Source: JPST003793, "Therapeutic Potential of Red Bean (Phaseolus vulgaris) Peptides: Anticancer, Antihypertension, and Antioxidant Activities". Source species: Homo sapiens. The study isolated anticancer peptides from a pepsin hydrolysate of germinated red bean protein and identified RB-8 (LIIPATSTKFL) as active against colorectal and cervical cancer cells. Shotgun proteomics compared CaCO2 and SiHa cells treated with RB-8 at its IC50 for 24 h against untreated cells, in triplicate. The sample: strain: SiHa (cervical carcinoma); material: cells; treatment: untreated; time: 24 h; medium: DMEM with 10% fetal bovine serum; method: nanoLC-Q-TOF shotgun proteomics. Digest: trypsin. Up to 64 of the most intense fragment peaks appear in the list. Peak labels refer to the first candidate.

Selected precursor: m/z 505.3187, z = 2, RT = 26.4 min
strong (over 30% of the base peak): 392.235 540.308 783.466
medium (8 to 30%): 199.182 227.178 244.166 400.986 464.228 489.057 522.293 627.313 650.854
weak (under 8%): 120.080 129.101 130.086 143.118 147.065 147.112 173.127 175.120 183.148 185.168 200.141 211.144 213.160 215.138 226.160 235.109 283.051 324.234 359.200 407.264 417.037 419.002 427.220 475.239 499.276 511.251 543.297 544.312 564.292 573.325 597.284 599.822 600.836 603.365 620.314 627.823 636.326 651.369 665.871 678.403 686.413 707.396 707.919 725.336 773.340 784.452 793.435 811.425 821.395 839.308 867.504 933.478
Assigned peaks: y1 at 147.11, y2 at 244.17, y5 at 573.33, y6 at 686.41, y7 at 783.47, y7++ at 392.24, b2 at 227.18, b3 at 324.23, y1-NH3 at 130.09, a2 at 199.18, internal IP-CO at 183.15, internal IP at 211.14, internal LT at 215.14, internal LTDP at 427.22, internal PLLTD at 540.31
Call: IIPLLTDPK
Confidence: 0.99
Could also be: none close
Mods: none
Precursor error: +0.9 ppm
Intensity explained: 60%
Cleavages seen: 5 of 8